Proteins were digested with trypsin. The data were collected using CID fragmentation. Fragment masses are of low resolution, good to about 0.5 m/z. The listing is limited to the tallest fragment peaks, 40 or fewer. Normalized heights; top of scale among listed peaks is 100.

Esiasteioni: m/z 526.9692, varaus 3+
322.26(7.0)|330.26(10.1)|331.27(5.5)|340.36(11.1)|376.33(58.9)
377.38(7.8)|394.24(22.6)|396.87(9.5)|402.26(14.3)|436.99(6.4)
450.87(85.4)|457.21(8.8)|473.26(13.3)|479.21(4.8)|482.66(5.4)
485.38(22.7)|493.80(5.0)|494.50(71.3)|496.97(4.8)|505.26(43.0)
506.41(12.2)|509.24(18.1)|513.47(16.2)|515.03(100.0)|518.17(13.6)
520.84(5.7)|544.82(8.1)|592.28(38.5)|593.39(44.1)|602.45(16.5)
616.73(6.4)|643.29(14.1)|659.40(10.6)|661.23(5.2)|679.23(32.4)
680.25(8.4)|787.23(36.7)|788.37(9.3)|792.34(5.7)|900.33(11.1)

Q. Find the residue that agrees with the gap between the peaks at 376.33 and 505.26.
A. A difference of 128.93 is observed; it matches glutamate (E), residue mass 129.04.

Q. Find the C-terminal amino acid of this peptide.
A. It is lysine (K).

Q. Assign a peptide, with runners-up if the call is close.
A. (tmt)-VQAMQISSEK(tmt)
Chance of being right: 99%

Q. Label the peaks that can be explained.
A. 450.87 b6++, 494.50 b7++, 376.33 y1+, 593.39 b9-H2O++, 505.26 y2+, 592.28 y3+, 787.23 b5+, 679.23 y4+, 485.38 b7-H2O++, 394.24 b5++, 602.45 b9++, 506.41 y2+ isotope, 900.33 b6+, 340.36 y4++, 659.40 b4+, 396.87 y5++, 788.37 b5+ isotope, 457.21 b2+, 680.25 y4+ isotope, 377.38 y1+ isotope, 616.73 y9-H2O++, 792.34 y5+, 661.23 y4-H2O+

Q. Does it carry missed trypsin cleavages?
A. No missed sites.

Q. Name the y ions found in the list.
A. y1, y2, y3, y4 and y5.

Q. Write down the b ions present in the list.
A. b2, b4, b5, b6, b7 and b9.